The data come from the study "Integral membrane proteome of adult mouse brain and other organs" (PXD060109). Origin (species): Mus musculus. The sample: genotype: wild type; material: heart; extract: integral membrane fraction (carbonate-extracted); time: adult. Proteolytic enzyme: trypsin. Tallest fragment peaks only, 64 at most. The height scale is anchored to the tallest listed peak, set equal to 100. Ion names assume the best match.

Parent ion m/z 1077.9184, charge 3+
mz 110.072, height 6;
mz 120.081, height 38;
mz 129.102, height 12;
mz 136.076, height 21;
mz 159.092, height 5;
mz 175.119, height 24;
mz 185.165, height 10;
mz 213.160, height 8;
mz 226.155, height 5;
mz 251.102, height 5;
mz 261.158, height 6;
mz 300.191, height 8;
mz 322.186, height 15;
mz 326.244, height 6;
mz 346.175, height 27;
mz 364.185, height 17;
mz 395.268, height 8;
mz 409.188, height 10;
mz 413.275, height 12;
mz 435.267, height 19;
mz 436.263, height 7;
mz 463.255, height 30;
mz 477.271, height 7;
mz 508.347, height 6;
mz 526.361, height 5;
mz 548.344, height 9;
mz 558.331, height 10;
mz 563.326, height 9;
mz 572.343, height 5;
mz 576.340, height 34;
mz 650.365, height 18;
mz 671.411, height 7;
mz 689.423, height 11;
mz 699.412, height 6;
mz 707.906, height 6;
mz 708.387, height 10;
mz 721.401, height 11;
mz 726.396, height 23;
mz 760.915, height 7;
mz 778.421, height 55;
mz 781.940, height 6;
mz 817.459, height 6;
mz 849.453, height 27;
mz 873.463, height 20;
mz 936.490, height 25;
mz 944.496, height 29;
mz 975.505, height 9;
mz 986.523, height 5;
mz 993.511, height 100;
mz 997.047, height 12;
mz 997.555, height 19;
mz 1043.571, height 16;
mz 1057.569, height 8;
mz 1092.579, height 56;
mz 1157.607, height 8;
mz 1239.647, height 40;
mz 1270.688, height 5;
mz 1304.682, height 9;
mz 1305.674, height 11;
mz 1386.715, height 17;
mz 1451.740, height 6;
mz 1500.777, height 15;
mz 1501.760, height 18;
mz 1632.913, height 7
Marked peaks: 993.511 is y10+; 1092.579 is y11+; 778.421 is y7+; 1239.647 is y12+; 120.081 is F immonium; 576.340 is b5+; 463.255 is b4+; 849.453 is y8+; 346.175 is b3-H2O+; 936.490 is y9+; 175.119 is y1+; 726.396 is internal-PKNWSL; 136.076 is Y immonium; 435.267 is y3+; 997.555 is b17++ 13C; 650.365 is y5+; 364.185 is b3+; 1386.715 is y13+; 1500.777 is y14+; 322.186 is y2+; 997.047 is b17++; 413.275 is internal-SLVI; 721.401 is y6+; 689.423 is b6+; 558.331 is b5-H2O+; 409.188 is internal-NFF; 185.165 is internal-LV-CO; 563.326 is y4+; 975.505 is y10-H2O+; 548.344 is a5+; 213.160 is internal-LV; 300.191 is internal-SLV; 671.411 is b6-H2O+; 1632.913 is b14+; 326.244 is internal-LVI; 707.906 is b12++; 261.158 is internal-LF; 159.092 is W immonium; 251.102 is b2+; 226.155 is internal-PK
Peptide call: YSLVIIPKNWSLFAVNFFVGSAGASQLFR
Estimated confidence: almost certain
Modifications: none | Molecular formula: C156H231N37O38 | Calculated mass: 3230.7281 Da | Source protein: Mitochondrial pyruvate carrier 2 (Mpc2, Q9D023) | Position in protein: 85-113 | Protein's organism: Mus musculus | Observed mass: 3230.733 Da | Order taken from the database: Y1-S2, P7-L12, F13-A14